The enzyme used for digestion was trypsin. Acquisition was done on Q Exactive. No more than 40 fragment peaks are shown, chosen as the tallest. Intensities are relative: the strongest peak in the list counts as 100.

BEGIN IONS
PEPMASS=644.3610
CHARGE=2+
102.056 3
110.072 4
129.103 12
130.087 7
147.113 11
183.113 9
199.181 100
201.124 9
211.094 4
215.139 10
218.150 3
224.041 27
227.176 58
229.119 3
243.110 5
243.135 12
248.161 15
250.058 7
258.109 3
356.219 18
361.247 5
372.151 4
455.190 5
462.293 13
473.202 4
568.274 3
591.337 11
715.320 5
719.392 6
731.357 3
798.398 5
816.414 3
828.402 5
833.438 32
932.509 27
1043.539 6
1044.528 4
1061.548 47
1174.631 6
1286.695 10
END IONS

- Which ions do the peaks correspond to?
    102.056 immonium E
  129.103 y1-H2O+
  130.087 y1-NH3+
  147.113 y1+
  199.181 a2+
  201.124 internal-EV-CO
  215.139 internal-TI
  227.176 b2+
  229.119 internal-EV
  243.110 internal-NQ
  243.135 internal-LE
  248.161 y2+
  258.109 internal-QE
  356.219 b3+
  361.247 y3+
  372.151 internal-NQE
  462.293 y4+
  473.202 internal-NQET
  591.337 y5+
  719.392 y6+
  816.414 y7-NH3+
  833.438 y7+
  932.509 y8+
  1043.539 y9-H2O+
  1044.528 y9-NH3+
  1061.548 y9+
  1174.631 y10+

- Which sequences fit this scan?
  LLEVNQETITK - confident, 99%

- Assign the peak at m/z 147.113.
  What appears at m/z 147.113 is y1+, namely the last residue (K), charge 1+.